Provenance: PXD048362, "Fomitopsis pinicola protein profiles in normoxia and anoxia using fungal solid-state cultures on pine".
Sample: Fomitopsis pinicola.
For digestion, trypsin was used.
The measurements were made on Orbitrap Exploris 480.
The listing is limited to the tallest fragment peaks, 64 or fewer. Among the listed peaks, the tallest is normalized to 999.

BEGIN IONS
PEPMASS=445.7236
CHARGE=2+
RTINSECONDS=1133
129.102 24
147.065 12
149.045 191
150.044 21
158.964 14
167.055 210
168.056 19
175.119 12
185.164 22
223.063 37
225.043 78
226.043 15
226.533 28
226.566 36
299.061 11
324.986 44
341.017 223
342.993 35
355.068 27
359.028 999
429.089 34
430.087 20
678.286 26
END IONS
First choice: LVEEMNR
Certainty: probable
Elemental formula: C36H63N11O13S | Calculated mass: 889.4328 Da | Precursor mass error: -0.1 ppm | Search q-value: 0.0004 | Source protein: Dipeptidase (FOMPIDRAFT_1025455, S8DYR7) | Residues: 266-272
Fragment ions: 175.119 [y1+ +R], 678.286 [y5+], 185.164 [a2+]